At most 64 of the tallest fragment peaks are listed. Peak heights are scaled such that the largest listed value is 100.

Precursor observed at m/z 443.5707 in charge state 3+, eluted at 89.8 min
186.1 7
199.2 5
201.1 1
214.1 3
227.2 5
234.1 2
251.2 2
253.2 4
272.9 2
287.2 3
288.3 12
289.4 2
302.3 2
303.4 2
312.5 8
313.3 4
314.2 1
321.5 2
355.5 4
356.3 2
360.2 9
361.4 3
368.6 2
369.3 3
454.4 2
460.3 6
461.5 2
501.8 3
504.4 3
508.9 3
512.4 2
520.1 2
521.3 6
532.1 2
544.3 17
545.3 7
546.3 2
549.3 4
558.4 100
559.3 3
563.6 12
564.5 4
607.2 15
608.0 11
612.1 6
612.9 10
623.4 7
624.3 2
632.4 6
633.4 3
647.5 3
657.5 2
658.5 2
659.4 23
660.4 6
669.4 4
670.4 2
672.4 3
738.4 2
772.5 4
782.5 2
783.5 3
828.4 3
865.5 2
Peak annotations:
288.3  y2 +IR
460.3  y4 +GD
623.4  y5 +Y
312.5  y5(2+)
865.5  y7 +LE
501.8  y8(2+) +H
558.4  y9(2+) +L
214.1  b2 +NV
521.3  b9(2+)
186.1  a2
624.3  y5 iso1
Shortlist:
1) NVLHLEYGDIR | almost certain, 99%
Modified residues: none
Theoretical neutral mass: 1327.6884 Da
Matched intensity: 40%
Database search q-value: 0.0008

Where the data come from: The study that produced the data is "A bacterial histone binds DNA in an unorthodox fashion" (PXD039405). Recorded for this sample: organism: Bdellovibrio bacteriovorus; material: cells; extract: sucrose gradient top fraction (soluble cytosolic proteins); method: LTQ Orbitrap Velos, CID, 120 min stepped gradient. Protein digestion was performed with trypsin. How were the ions fragmented? By CID. Fragment tolerance: 0.5 m/z.